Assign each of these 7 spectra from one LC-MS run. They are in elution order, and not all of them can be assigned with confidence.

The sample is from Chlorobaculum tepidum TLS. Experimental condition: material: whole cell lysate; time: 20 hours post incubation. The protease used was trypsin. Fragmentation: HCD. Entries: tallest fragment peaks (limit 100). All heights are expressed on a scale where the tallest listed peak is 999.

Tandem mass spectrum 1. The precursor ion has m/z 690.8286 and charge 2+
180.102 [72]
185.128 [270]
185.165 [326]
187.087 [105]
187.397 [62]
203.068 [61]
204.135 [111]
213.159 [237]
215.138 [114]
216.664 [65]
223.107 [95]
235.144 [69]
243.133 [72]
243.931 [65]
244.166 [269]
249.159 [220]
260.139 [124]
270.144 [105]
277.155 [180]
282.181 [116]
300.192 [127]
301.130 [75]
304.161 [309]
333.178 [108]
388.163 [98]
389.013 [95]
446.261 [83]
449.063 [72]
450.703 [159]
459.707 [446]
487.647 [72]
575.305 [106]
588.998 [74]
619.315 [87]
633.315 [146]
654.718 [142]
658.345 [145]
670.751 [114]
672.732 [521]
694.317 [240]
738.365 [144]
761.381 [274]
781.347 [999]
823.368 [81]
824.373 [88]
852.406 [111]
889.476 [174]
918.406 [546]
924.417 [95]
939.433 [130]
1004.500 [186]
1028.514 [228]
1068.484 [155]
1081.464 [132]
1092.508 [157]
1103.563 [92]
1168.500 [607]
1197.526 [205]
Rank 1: LVSYHSFNEER
Probability correct: 99%
Also possible: -
Ions assigned: y2 (304.16) | y5 (694.32) | y6 (781.35) | y7 (918.41) | y7(2+) (459.71) | y8 (1081.46) | y9 (1168.50) | b2 (213.16) | b3 (300.19) | y7-H2O(2+) (450.70) | b3-H2O (282.18) | a2 (185.17) | int YH (301.13) | int SYH (388.16)
Probably mixed in: ALEESNYELEGK (2+, m/z 691.33): b2 (185.13) | y2 (204.14) | y3 (333.18) | y4 (446.26) | y5 (575.31) | y6 (738.37) | y7 (852.41) | y9 (1068.48) | y10 (1197.53)

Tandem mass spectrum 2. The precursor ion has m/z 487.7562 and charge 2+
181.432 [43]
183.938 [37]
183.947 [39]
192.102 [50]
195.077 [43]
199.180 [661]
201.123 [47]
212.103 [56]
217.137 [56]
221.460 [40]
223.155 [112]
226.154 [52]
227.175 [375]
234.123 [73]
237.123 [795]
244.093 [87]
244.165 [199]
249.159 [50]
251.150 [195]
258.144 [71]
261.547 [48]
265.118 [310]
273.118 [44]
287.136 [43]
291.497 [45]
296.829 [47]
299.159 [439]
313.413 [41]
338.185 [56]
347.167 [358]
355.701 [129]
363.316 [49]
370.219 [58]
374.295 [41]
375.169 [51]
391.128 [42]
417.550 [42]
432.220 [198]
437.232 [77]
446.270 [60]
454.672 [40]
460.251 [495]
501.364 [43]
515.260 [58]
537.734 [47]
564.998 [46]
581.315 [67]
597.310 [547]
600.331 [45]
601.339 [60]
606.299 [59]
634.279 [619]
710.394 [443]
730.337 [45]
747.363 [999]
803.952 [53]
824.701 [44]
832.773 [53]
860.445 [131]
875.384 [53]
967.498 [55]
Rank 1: TYLHIGDR
Probability correct: 99%
Also possible: -
Ions assigned: y3 (347.17) | y4 (460.25) | y5 (597.31) | y5(2+) (299.16) | y6 (710.39) | y6(2+) (355.70) | y7(2+) (437.23) | b2 (265.12) | b4 (515.26) | y2-NH3 (273.12) | a2 (237.12)

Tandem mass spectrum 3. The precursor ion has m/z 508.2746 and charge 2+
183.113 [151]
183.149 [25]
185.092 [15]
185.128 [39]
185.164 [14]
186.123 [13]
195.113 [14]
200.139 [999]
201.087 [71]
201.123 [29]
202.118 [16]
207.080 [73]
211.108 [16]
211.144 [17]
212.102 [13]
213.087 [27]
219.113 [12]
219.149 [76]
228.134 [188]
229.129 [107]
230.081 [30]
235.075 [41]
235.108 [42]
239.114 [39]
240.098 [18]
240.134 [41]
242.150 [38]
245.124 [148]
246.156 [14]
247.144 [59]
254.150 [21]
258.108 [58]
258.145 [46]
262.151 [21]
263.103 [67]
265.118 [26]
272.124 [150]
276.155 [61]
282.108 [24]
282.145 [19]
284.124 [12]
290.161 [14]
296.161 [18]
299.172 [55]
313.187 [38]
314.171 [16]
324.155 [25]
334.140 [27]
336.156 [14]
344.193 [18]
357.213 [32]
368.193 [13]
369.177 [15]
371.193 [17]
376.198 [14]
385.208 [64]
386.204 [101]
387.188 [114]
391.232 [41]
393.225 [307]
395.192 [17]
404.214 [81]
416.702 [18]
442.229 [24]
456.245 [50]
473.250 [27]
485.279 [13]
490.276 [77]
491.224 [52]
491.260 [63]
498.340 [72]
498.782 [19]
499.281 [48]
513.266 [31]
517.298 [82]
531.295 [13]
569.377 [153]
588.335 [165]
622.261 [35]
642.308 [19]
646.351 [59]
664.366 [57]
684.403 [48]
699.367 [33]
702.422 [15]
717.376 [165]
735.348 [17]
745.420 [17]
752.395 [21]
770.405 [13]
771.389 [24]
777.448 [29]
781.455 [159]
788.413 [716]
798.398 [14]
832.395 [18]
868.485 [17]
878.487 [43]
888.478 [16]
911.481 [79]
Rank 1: NIAEALQEK
Probability correct: 99%
Also possible: -
Ions assigned: y2 (276.16) | y3 (404.21) | y4 (517.30) | y5 (588.34) | y6 (717.38) | y7 (788.41) | b2 (228.13) | b3 (299.17) | y2-H2O (258.15) | y3-H2O (386.20) | y3-NH3 (387.19) | y6-H2O (699.37) | y7-H2O (770.41) | y7-NH3 (771.39) | b2-NH3 (211.11) | b3-NH3 (282.15) | a2 (200.14) | int IA (185.13) | int AE (201.09) | int QE-H2O (240.10) | int LQ (242.15) | int QE (258.11) | int AEA (272.12) | int IAE-H2O (296.16) | int ALQ (313.19) | int IAE (314.17) | int LQE (371.19) | int IAEA (385.21) | int EALQ (442.23)

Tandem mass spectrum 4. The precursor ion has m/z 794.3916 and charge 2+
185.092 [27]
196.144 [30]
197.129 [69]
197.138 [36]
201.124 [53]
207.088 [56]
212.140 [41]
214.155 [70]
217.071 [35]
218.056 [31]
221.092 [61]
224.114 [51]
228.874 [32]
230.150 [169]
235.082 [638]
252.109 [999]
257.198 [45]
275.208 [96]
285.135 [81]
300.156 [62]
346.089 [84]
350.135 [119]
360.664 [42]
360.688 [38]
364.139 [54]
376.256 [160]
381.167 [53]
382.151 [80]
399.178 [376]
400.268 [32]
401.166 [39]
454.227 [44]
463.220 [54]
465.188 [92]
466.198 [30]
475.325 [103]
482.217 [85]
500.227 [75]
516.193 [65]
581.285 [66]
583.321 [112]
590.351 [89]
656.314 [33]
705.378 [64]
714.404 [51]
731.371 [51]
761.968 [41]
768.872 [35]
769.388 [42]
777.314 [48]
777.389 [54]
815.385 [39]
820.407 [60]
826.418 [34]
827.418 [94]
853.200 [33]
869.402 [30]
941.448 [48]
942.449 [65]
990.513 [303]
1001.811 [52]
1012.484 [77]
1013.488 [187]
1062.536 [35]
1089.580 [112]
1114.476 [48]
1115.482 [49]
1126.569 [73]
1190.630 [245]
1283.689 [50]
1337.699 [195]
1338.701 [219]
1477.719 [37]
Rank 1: YGELIADTHAVNER
Probability correct: 90%
Also possible: -
Ions assigned: y7 (826.42) | y8 (941.45) | y9 (1012.48) | b2 (221.09) | b3 (350.14) | b4 (463.22)

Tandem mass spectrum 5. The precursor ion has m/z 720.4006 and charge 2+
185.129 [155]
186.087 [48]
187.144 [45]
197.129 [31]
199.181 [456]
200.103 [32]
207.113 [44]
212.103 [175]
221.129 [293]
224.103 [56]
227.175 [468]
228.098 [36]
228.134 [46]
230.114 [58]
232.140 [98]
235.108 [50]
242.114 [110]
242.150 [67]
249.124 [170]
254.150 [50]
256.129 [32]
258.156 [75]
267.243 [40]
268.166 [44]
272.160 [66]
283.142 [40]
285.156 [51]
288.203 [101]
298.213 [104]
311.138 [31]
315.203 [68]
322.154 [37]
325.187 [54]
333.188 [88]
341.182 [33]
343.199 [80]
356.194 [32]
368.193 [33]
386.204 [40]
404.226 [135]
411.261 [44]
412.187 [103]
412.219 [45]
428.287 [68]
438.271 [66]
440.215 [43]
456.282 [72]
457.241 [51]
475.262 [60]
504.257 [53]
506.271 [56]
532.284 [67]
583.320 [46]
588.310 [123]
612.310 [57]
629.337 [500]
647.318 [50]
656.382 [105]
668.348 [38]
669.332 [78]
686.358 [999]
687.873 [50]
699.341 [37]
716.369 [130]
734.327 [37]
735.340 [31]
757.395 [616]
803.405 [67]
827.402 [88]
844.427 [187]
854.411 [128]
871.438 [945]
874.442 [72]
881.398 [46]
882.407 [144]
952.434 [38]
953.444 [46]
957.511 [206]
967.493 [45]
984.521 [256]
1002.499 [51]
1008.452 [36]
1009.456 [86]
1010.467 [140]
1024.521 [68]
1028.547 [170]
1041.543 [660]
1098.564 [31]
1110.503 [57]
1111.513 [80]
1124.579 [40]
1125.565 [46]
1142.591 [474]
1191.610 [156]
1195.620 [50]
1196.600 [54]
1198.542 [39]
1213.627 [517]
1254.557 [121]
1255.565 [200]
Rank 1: LLATGLNAGPGAATGR
Probability correct: 99%
Also possible: -
Ions assigned: y2 (232.14) | y3 (333.19) | y4 (404.23) | y5 (475.26) | y6 (532.28) | y7 (629.34) | y8 (686.36) | y9 (757.40) | y10 (871.44) | y11 (984.52) | y12 (1041.54) | y13 (1142.59) | y14 (1213.63) | b2 (227.18) | b3 (298.21) | b5 (456.28) | y7-NH3 (612.31) | y8-H2O (668.35) | y8-NH3 (669.33) | y10-NH3 (854.41) | y11-NH3 (967.49) | y12-NH3 (1024.52) | y13-H2O (1124.58) | y13-NH3 (1125.57) | y14-H2O (1195.62) | y14-NH3 (1196.60) | b5-H2O (438.27) | a2 (199.18) | a5 (428.29) | int LA (185.13) | int NA (186.09) | int GAA (200.10) | int GPG (212.10) | int LN (228.13) | int ATG (230.11) | int TGL-H2O (254.15) | int TGL (272.16) | int AGPG (283.14) | int GLN (285.16) | int LATG (343.20) | int GLNA (356.19) | int TGLN (386.20)
Probably mixed in: TFYALQQGQLDR (2+, m/z 720.37): b2 (249.12) | b3 (412.19) | y5 (588.31) | y6 (716.37) | y7 (844.43) | y8 (957.51) | y9 (1028.55) | y10 (1191.61)

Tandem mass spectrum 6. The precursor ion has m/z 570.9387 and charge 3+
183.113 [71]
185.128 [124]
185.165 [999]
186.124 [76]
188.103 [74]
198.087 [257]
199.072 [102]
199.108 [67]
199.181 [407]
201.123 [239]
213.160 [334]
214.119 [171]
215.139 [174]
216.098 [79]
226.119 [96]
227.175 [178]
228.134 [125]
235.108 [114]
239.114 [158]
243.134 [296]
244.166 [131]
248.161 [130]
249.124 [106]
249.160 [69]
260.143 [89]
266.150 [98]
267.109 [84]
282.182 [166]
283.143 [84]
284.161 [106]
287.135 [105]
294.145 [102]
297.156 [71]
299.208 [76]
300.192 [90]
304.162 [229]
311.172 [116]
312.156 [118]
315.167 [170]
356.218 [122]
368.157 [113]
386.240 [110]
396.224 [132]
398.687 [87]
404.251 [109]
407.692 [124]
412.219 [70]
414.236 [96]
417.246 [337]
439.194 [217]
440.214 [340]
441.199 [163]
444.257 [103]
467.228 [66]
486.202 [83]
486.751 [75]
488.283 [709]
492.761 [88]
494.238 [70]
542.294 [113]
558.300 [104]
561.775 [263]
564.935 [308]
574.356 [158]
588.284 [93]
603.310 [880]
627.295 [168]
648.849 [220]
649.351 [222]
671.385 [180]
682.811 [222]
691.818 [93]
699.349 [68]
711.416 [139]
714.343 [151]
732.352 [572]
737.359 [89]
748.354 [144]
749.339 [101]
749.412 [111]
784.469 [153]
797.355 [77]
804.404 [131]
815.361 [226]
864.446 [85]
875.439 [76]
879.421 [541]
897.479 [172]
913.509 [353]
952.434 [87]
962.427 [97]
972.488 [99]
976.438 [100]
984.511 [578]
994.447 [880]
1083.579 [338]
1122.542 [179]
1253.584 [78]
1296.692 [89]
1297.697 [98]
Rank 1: QSIEMKDFEDAIER
Probability correct: 99%
Also possible: -
Ions assigned: y2 (304.16) | y3 (417.25) | y4 (488.28) | y5 (603.31) | y6 (732.35) | y7 (879.42) | y7(2+) (440.21) | y8 (994.45) | y9 (1122.54) | y9(2+) (561.78) | y10 (1253.58) | y10(2+) (627.30) | y11(2+) (691.82) | y12(2+) (748.35) | b2 (216.10) | y2-NH3 (287.14) | y6-H2O (714.34) | y8-H2O (976.44) | y11-H2O(2+) (682.81) | b2-H2O (198.09) | b2-NH3 (199.07) | b3-H2O (311.17) | b3-NH3 (312.16) | b4-NH3 (441.20) | b6-H2O (699.35) | b7-NH3 (815.36) | b7-H2O(2+) (407.69) | b8-NH3 (962.43) | a2 (188.10) | precursor-H2O(3+) (564.94) | int SI-H2O (183.11) | int AI (185.13) | int SI (201.12) | int IE-CO (215.14) | int IE (243.13) | int MK (260.14)
Probably mixed in: VISLGGVVSGEHGIGVTK (3+, m/z 570.32): b2 (213.16) | y2 (248.16) | b3 (300.19) | y4 (404.25) | y6 (574.36) | y7 (711.42) | y9 (897.48) | y10 (984.51) | y11 (1083.58) | y14 (1296.69)

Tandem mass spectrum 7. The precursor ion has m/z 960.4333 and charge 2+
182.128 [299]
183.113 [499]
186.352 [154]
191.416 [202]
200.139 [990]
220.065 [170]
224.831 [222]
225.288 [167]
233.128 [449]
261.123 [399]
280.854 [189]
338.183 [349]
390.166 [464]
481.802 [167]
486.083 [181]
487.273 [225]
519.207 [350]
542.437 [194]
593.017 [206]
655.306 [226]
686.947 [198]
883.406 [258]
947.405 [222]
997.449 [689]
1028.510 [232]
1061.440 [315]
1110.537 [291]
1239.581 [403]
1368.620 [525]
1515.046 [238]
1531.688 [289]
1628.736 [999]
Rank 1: QVPYEELNYEWFM(+15.99)R
Probability correct: 60%
Also possible: -
Ions assigned: y4 (655.31) | y6 (947.41) | y7 (1061.44) | y6-CH4SO (883.41) | y7-CH4SO (997.45) | y8-CH4SO (1110.54) | y9-CH4SO (1239.58) | y10-CH4SO (1368.62) | y11-CH4SO (1531.69) | y12-CH4SO (1628.74) | a2 (200.14)